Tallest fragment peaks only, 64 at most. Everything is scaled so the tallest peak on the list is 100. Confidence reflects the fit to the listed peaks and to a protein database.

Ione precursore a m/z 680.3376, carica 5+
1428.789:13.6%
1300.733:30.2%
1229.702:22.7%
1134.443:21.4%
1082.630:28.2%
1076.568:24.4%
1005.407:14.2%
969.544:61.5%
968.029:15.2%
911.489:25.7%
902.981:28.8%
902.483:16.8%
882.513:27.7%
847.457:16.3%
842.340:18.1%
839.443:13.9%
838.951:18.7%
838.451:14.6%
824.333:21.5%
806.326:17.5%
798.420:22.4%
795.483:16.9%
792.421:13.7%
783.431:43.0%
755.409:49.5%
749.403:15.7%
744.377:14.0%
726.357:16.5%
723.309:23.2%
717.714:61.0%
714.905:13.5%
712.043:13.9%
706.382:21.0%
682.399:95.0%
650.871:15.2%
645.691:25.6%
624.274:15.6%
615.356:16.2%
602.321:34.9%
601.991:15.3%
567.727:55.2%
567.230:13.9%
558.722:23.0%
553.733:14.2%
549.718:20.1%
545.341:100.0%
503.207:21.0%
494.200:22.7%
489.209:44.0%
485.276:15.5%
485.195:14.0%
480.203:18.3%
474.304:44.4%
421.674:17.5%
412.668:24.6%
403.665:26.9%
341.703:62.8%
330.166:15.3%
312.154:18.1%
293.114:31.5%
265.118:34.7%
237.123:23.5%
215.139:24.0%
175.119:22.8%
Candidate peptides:
- KRS[Phospho]DSSTYELDTIQQHQAFLSSLHASVLR (low, 45%)
- KRSDS[Phospho]STYELDTIQQHQAFLSSLHASVLR (very low, 35%)
- KRSDSS[Phospho]TYELDTIQQHQAFLSSLHASVLR (very low, 15%)
Protein match: Membrane-associated phosphatidylinositol transfer protein 2 (Pitpnm2, Q6ZPQ6); Measured neutral mass: 3396.652 Da
Peaks accounted for, assuming the first:
175.119 y1
215.139 int. TI
237.123 int. TY-CO
265.118 int. TY
293.114 int. YE
312.154 int. LDT-H2O
330.166 int. LDT
341.703 y6++
412.668 b7-H2O++
421.674 b7++
474.304 y4
485.276 y9++
494.200 b8-H2O++
503.207 b8++
545.341 y5
558.722 b9-H2O++
567.230 b4
567.727 b9++
615.356 y11++
624.274 b10++
645.691 y17+++
650.871 y12++
682.399 y6
706.382 y13-NH3++
714.905 y13++
717.714 y19+++
723.309 b12-H2O++
755.409 y20+++
783.431 y14++
795.483 y7
798.420 y21+++
824.333 b7-H2O
838.451 y15-H2O++
838.951 y15-NH3++
842.340 b7
847.457 y15++
882.513 y8
902.483 y16-H2O++
902.981 y16-NH3++
911.489 y16++
968.029 y17++
969.544 y9
1005.407 b8
1082.630 y10
1134.443 b9
1229.702 y11
1300.733 y12
1428.789 y13

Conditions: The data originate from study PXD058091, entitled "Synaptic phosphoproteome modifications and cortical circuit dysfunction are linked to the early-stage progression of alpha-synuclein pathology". Species sampled: Mus musculus. Sample conditions: strain: C57; material: sensorimotor cortex homogenate; treatment: alpha-synuclein preformed fibrils; time: 3 months post-injection; extract: phosphopeptide enrichment (PolyMAC). Proteins were cut into peptides with trypsin. Tandem mass spectra were obtained on Orbitrap Fusion Lumos by means of HCD fragmentation.